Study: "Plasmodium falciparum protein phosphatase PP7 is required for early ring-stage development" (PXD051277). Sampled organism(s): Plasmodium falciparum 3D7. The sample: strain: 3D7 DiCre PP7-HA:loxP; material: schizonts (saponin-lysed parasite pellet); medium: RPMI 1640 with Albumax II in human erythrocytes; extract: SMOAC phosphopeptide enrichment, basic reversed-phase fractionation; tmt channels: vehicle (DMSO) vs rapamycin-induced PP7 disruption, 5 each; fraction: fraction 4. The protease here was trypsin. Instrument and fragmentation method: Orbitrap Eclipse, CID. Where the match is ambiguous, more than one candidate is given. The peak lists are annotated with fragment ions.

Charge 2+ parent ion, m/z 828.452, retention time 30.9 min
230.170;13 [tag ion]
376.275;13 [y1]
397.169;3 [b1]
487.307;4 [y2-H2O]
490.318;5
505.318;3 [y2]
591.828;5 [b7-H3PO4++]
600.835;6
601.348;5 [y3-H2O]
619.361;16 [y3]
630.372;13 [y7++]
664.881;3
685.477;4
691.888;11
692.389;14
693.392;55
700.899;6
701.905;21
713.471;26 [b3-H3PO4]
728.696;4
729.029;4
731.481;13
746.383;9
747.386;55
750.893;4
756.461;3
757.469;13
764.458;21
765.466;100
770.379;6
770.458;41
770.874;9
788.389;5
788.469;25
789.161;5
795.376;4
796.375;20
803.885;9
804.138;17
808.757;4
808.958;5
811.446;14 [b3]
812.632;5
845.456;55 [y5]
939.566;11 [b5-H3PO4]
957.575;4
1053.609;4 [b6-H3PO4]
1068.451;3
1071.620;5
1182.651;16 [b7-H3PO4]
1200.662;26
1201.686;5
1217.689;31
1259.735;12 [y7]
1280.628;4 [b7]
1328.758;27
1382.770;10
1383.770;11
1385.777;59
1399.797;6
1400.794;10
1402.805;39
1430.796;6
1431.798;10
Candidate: [TMT6plex]-S[Phospho]GK[TMT6plex]PENEK[TMT6plex] (confidence 0.99)
Modified residues: a TMT 6/10/11-plex tag on the N-terminus, phosphorylation on S1, a TMT 6/10/11-plex tag on K3 and a TMT 6/10/11-plex tag on K8 | Molecular formula: C60[13C]12H122N14[15N]3O24P | Theoretical neutral mass: 1654.8900 Da | Intensity explained: 22% | Backbone bonds with an ion: 5 of 7 | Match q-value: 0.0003 | Source protein: Eukaryotic translation initiation factor 3 subunit A (PF3D7_1212700, Q8I5S6) | Position in protein: 1242-1249 | Order not shown by the fragments: G2-K3, P4-E5